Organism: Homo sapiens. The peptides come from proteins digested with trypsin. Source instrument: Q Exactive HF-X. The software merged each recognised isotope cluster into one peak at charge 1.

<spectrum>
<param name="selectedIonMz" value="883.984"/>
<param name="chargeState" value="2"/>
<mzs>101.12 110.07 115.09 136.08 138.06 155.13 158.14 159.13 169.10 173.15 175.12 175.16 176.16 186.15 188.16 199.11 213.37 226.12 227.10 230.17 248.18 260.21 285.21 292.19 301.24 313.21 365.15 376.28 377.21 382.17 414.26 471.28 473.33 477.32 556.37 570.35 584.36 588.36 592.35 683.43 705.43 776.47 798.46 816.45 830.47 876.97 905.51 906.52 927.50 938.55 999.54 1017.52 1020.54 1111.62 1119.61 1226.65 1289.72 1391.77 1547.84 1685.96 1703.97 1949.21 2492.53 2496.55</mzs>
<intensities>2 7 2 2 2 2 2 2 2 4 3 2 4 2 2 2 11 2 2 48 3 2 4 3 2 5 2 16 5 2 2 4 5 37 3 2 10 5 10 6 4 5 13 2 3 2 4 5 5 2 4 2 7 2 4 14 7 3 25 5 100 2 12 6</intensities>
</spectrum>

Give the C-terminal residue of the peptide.
Lysine [K].

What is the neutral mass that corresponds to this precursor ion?
Result 1765.953 Da; calc: (m/z − 1.00728) × 2.

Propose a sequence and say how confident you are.
(tmt)-M(ox)TGLVDEAIDTK(tmt)
Estimated confidence: 0.99

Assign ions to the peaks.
{"cleaved tag": 230.17, "y1": 376.28, "b1": 377.21, "b2-CH4SO": 414.26, "b3-CH4SO": 471.28, "y2": 477.32, "b4-CH4SO": 584.36, "y3": 592.35, "b5-CH4SO": 683.43, "y4": 705.43, "y5": 776.47, "b6-CH4SO": 798.46, "y6": 905.51, "b7-CH4SO": 927.50, "y7": 1020.54, "b9-CH4SO": 1111.62, "y8": 1119.61, "b10-CH4SO": 1226.65, "y10": 1289.72}